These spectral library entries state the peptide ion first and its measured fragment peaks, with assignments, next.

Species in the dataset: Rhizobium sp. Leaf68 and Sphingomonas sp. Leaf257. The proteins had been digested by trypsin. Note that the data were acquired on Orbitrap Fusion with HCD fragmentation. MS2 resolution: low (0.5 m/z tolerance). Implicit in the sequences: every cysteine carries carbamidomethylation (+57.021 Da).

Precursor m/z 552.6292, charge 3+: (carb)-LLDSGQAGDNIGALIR
120.09 19
129.08 52 "a1"
157.09 35 "b1"
175.10 16 "y1"
183.07 8
185.09 8
199.24 10
201.15 9 "y3++"
242.14 10 "a2"
270.14 8
288.24 7 "y2"
370.12 10
371.31 8
390.32 7
401.30 12 "y3"
424.20 7
459.20 8
472.30 15 "y4"
473.30 9
483.01 8
514.44 7
529.34 100 "y5"
530.38 25 "y5 13C"
541.25 10
545.39 12
587.35 21
588.37 11
600.72 9
609.71 8
642.39 14 "y6"
666.24 17
667.04 15
700.46 14
714.73 13
756.46 9 "y7"
847.54 8
871.49 7 "y8"
928.53 18 "y9"
999.61 17 "y10"
1000.60 7 "y10 13C"
ID confidence: 0.90